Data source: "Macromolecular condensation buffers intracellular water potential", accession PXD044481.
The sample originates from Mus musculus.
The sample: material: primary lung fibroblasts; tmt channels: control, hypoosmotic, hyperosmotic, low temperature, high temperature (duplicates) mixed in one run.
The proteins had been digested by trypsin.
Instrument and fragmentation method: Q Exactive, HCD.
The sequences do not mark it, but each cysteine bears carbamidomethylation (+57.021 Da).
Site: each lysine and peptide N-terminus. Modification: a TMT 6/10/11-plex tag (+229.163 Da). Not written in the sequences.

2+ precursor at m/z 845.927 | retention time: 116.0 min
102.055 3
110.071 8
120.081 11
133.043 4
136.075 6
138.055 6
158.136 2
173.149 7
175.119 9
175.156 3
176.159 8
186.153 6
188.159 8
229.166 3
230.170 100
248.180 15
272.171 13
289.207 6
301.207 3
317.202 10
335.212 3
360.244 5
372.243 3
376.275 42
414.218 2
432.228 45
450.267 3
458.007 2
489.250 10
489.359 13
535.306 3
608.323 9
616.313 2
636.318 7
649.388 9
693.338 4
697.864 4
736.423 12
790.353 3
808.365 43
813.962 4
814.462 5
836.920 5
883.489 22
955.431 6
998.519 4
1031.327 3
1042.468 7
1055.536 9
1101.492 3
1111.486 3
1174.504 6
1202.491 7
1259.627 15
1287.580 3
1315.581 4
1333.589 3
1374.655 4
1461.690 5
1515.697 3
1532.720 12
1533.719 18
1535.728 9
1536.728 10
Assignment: SDGFGDFSCLK
Probability: 99%
Elemental formula: C69[13C]8H117N15[15N]2O23S
Monoisotopic mass: 1689.8438 Da
Share of listed intensity explained: 67%
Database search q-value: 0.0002
Protein match: Transcriptional repressor NF-X1 (Nfx1, B1AY10)
Organism: Mus musculus
Residues the ladder does not order: none
Peaks accounted for:
y1: 376.275
y2: 489.359
y3: 649.388
y4: 736.423
y5: 883.489
y6: 998.519
y7: 1055.536
y9: 1259.627
y10: 1374.655
b1: 317.202
b2: 432.228
b3: 489.250
b4: 636.318
b5: 693.338
b6: 808.365
b7: 955.431
b8: 1042.468
b9: 1202.491
b10: 1315.581
b2-H2O: 414.218
b6-H2O: 790.353
a1: 289.207
a4: 608.323
a9: 1174.504
a10: 1287.580
parent-H2O++: 836.920
imm. F: 120.081
imm. C(cam): 133.043
tag ion: 230.170